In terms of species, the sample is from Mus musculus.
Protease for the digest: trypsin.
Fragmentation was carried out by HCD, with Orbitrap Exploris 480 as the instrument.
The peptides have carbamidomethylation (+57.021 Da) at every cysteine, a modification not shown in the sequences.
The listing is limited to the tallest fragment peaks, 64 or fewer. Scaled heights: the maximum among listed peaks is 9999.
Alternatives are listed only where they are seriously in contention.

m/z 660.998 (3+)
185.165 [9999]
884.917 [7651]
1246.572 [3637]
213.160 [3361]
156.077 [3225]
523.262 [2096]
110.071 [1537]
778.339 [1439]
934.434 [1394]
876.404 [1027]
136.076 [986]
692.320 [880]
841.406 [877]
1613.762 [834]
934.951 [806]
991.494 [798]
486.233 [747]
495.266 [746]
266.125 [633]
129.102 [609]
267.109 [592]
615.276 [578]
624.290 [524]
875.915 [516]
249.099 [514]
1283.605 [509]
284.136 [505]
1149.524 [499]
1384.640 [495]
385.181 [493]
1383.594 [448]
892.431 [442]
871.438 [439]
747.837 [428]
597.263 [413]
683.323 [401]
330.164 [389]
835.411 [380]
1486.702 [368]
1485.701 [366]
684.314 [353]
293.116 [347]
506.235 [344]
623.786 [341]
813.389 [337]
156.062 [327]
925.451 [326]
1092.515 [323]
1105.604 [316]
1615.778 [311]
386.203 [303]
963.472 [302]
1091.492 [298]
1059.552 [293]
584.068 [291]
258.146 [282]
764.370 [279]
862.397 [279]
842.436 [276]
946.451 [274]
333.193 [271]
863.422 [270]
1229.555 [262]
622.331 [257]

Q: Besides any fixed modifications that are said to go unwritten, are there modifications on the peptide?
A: No modification to report.

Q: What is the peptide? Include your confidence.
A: LVSGIQHPGSAGVYETTQH
Confidence: very strong

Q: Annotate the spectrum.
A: {"H immonium": 110.071, "Y immonium": 136.076, "y1": 156.077, "a2": 185.165, "b2": 213.160, "internal-SGI": 258.146, "y2-18": 266.125, "y2-17": 267.109, "y2": 284.136, "internal-YE": 293.116, "y3": 385.181, "internal-SGIQ": 386.203, "y4": 486.233, "y5-18": 597.263, "y5": 615.276, "y12^2+": 623.786, "y12^2+ iso1": 624.290, "y13^2+": 692.320, "y14-17^2+": 747.837, "y6": 778.339, "y16^2+": 841.406, "y17-18^2+": 875.915, "y17-17^2+": 876.404, "y17^2+": 884.917, "y18-18^2+": 925.451, "y8": 934.434, "y11": 1149.524, "y12-17": 1229.555, "y12": 1246.572}

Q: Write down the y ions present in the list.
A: y1, y2, y3, y4, y5, y6, y8, y11, y12, y13, y16 and y17.

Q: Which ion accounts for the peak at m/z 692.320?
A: m/z 692.320 is assigned as y13^2+, that is, the last 13 residues (HPGSAGVYETTQH), charge 2+.

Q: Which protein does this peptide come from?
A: Protein ERGIC-53 (Lman1, Q9D0F3), residues 424 to 442.

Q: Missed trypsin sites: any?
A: There are none.